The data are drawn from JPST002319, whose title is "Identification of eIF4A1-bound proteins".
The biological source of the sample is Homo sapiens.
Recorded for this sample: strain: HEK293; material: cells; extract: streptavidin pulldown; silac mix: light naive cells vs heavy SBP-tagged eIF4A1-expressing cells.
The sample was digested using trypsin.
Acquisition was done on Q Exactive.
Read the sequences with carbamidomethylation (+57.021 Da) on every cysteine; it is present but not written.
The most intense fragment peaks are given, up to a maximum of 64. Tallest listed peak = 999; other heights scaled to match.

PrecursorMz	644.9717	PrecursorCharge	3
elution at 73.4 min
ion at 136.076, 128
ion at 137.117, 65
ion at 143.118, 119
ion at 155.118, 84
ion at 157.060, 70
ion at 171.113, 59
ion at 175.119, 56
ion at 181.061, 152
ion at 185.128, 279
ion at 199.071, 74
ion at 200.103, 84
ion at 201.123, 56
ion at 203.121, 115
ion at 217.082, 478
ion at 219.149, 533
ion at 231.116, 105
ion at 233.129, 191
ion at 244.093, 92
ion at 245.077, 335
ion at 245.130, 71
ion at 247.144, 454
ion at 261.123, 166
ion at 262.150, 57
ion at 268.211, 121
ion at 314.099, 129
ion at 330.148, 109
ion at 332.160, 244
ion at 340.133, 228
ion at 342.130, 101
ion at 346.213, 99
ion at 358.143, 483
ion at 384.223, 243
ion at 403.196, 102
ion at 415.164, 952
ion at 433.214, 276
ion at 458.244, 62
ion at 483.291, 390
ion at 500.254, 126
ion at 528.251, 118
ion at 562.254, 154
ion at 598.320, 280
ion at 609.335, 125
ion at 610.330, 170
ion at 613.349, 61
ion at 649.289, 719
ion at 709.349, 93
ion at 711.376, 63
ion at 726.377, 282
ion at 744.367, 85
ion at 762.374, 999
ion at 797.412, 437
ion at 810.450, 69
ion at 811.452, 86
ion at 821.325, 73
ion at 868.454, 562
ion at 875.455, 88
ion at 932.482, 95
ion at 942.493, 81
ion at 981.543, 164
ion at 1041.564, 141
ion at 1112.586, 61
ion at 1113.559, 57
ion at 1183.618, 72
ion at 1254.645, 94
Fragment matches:
185.128,y1 +R(+10)
384.223,y3 +AQ
483.291,y4 +V
598.320,y5 +D
726.377,y6 +Q
797.412,y7 +A
868.454,y8 +A
981.543,y9 +L
1112.586,y10 +M
1183.618,y11 +A
1254.645,y12 +A
709.349,y13^2 +Y
245.077,b2 +DE
821.325,b8
314.099,b3-H2O
217.082,a2
332.160,internal PYA
403.196,internal PYAA
136.076,immonium Y
Candidate: DESSPYAAMLAAQDVAQR(+10)
Chance of being right: 99%
Formula: C74[13C]6H127N19[15N]4O30S; Monoisotopic mass: 1931.8923 Da; Mass error: +0.5 ppm; Explained intensity: 35%; Protein match: Small ribosomal subunit protein uS11 (RPS14, P62263); Protein positions: 67-84; Neutral mass: 1931.893 Da; Residues the ladder does not order: D1-E2, S3-P5, A16-Q17